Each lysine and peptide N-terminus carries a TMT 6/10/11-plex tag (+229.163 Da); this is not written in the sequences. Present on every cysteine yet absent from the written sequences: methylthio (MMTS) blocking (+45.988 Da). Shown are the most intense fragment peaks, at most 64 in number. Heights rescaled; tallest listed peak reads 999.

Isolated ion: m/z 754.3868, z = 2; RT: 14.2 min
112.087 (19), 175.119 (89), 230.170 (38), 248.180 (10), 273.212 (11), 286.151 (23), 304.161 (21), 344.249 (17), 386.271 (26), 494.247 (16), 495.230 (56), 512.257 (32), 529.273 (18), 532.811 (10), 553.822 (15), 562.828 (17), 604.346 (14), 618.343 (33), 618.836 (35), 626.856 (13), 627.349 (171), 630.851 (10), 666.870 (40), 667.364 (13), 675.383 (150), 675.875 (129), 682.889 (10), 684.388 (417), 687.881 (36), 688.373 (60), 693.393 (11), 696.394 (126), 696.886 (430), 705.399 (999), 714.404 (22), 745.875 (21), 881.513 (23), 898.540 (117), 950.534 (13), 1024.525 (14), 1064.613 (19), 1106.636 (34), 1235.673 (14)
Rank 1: RLGPGGGGS(+79.97)RER
Match probability: 90%
Runners-up: none
Elemental formula: C55[13C]4H104N22[15N]O21P
Theoretical neutral mass: 1506.7619 Da
Matched intensity: 41%
Bond coverage: 4 of 11
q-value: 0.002
Protein match: Transmembrane protein 11, mitochondrial (Tmem11, Q8BK08)
Organism: Mus musculus
Residues the ladder does not order: L2-G8, S9-R10
Peak assignments: 705.399 = prec-H3PO4++ | 175.119 = y(1) | 230.170 = whole tag | 1106.636 = b(10)-H3PO4 | 618.343 = b(11)-H3PO4++ | 386.271 = b(1) | 881.513 = b(8) | 286.151 = y(2)-H2O | 304.161 = y(2) | 745.875 = prec-NH3++ | 112.087 = Imm-R-NH3 | 553.822 = b(10)-H3PO4++ | 1235.673 = b(11)-H3PO4 | 1024.525 = y(11)-H3PO4 | 950.534 = b(9)-H3PO4

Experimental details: The sample was taken from Mus musculus. Experimental condition: strain: C57BL/6J; material: quadriceps muscle; extract: TiO2 phosphopeptide enrichment (acetyl-lysine flow-through); sex: female; mixed groups: young, aged, aged + Corylin, pooled reference. Enzymatic digestion was performed using trypsin. The peptides were measured on Orbitrap Fusion Lumos.